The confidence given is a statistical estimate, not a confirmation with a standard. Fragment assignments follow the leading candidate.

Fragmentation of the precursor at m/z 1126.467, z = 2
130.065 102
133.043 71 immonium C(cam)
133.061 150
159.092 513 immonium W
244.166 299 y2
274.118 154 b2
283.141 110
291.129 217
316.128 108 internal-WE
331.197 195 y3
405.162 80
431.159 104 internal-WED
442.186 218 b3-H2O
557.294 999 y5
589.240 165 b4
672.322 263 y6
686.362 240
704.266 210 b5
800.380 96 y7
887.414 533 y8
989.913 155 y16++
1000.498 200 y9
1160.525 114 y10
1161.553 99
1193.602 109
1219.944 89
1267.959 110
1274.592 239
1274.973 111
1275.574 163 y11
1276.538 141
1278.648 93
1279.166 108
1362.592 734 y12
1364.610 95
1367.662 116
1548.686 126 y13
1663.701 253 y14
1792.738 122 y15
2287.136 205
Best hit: WSWEDWSDC(cam)LSQDPESPK 99%
PTMs: carbamidomethylation on C9
Chemical formula: C99H134N24O35S
Explained intensity: 71%
Bond coverage: 14 of 17
Protein's organism: Homo sapiens
Stretches of unproven order: W1-S2, P14-E15, P17-K18

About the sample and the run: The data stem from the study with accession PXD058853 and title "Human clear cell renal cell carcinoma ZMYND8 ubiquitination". The material is from Homo sapiens. Experimental condition: strain: HEK293T; material: cell lysate immunoprecipitate; genotype: overexpression of tagged ZMYND8, ubiquitin and SPOP. The sample was digested using trypsin. The mass spectrometer was LTQ Orbitrap Elite. Where isotope peaks gave a fragment's charge, it was converted to its singly charged m/z.